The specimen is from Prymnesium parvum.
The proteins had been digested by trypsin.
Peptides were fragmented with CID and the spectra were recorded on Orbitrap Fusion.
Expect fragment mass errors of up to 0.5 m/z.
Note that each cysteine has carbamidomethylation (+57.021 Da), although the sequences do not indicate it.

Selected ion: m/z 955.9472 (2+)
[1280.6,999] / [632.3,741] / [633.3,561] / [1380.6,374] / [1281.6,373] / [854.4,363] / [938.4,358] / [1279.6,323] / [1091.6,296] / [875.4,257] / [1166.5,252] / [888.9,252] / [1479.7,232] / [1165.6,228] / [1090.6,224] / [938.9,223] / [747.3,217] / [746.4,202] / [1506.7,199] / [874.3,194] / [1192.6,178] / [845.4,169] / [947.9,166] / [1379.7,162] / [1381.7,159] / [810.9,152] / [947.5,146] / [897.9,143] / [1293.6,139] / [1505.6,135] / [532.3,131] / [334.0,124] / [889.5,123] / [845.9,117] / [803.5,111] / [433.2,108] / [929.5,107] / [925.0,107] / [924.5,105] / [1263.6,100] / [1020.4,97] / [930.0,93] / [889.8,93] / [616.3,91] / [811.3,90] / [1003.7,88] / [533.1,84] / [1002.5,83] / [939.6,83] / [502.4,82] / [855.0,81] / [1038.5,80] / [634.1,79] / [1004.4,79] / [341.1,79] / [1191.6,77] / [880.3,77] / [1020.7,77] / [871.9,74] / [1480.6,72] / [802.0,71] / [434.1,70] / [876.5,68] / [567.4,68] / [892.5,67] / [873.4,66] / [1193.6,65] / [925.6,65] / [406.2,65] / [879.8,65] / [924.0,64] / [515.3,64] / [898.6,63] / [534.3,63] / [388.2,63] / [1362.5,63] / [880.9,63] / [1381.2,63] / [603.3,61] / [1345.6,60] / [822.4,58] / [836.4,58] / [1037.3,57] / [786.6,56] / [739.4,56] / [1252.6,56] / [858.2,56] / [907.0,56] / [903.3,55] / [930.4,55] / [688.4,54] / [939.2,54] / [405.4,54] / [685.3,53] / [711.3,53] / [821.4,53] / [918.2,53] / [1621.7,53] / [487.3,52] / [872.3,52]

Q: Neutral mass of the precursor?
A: The value is 1909.880 Da, the product of (m/z − 1.00728) and 2.

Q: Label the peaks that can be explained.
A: 406.2 [y4], 632.3 [y6], 746.4 [y7], 874.3 [y8], 502.4 [y9²⁺], 1090.6 [y10], 1191.6 [y11], 1379.7 [y13], 334.0 [b3], 433.2 [b4], 532.3 [b5], 821.4 [b8], 1165.6 [b11], 1279.6 [b12], 1505.6 [b14], 388.2 [y4-H2O], 1362.5 [y13-NH3], 803.5 [b8-H2O], 405.4 [a4]

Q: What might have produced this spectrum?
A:
#1 FDAVVSTTSEKNPENSSV (99%)

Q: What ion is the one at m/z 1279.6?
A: You are looking at b12 at m/z 1279.6, which corresponds to the first 12 residues (FDAVVSTTSEKN), charge 1+.

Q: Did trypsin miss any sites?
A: The number of missed sites is 1: after K11.

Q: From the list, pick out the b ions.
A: b3, b4, b5, b8, b11, b12 and b14.